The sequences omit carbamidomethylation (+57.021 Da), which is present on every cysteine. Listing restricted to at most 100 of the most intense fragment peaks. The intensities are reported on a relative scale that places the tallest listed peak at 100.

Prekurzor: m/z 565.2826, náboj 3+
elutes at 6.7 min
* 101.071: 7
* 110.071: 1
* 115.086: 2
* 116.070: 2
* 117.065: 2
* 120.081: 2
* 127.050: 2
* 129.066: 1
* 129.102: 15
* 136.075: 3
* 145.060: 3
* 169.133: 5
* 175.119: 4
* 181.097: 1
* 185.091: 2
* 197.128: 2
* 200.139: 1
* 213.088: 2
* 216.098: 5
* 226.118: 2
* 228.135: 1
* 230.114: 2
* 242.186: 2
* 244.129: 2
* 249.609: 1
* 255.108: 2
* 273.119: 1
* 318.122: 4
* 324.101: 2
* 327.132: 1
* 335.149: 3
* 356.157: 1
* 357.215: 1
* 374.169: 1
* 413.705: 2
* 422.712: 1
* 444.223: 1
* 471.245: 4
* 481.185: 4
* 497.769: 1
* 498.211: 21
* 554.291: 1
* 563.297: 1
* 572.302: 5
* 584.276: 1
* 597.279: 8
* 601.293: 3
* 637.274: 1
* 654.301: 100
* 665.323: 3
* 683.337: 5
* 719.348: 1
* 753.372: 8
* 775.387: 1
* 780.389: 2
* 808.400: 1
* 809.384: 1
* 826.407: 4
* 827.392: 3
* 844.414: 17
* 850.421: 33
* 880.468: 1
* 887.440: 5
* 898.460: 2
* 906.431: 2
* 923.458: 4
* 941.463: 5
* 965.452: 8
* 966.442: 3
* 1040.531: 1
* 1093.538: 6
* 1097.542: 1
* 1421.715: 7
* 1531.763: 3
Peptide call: GSQTNLKDPVGVYCR - 0.99
Molecular formula: C71H116N22O24S
Calculated mass: 1692.8254 Da
Matched intensity: 81%
Bond coverage: 12 of 14
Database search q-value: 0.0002
Peak assignments: 101.071 is imm(Q), 117.065 is a2, 127.050 is b2-H2O, 136.075 is imm(Y), 145.060 is b2, 169.133 is int PV-CO, 175.119 is y1, 185.091 is int DP-CO, 197.128 is int PV, 200.139 is int NL-CO, 213.088 is int DP, 216.098 is int SQ, 228.135 is int NL, 230.114 is int QT, 242.186 is int LK, 244.129 is int KD, 249.609 is y3++, 255.108 is b3-H2O, 273.119 is b3, 318.122 is y2-NH3, 324.101 is int YC, 335.149 is y2, 356.157 is b4-H2O, 357.215 is int LKD, 374.169 is b4, 413.705 is b8-H2O++, 422.712 is b8++, 481.185 is y3-NH3, 498.211 is y3, 597.279 is y4, 601.293 is b6, 637.274 is y5-NH3, 654.301 is y5, 753.372 is y6, 775.387 is y13++, 826.407 is b8-H2O, 827.392 is b8-NH3, 844.414 is b8, 850.421 is y7, 923.458 is b9-H2O, 941.463 is b9, 965.452 is y8, 1040.531 is b10, 1093.538 is y9, 1421.715 is y12, 1531.763 is y13-H2O

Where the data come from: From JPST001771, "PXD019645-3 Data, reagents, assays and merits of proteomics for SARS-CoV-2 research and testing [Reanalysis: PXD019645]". Sample conditions: material: cells. The protein sample was treated with trypsin for digestion. Recorded on Orbitrap Fusion Lumos.